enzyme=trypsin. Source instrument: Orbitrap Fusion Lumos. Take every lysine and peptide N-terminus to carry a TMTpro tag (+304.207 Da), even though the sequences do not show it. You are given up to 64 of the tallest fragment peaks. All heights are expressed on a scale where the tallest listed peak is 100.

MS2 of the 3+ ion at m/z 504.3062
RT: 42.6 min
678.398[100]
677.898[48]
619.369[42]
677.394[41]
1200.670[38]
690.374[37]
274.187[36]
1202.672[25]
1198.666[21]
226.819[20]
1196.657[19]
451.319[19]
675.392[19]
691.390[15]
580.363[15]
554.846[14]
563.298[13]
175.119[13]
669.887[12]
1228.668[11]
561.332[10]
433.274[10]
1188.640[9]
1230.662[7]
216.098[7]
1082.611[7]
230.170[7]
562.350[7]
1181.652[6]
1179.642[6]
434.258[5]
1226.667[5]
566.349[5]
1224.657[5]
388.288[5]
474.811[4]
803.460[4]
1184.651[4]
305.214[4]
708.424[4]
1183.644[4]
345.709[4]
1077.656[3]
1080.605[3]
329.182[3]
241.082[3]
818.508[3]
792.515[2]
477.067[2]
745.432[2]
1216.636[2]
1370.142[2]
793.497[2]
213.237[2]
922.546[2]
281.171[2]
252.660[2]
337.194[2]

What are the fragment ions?
619.369 is b5 2+, 274.187 is y2, 554.846 is b4 2+, 563.298 is b2, 175.119 is y1, 434.258 is b1, 474.811 is y5 2+, 305.214 is tag ion, 1077.656 is y6, 818.508 is y4-NH3

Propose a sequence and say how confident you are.
EEIKEVR [0.95]
Probably co-isolated: QAGELQEK, charge 3, m/z 504.30; its peaks: 451.319 is y1, 561.332 is b3, 580.363 is y2, 690.374 is b4, 708.424 is y3, 803.460 is b5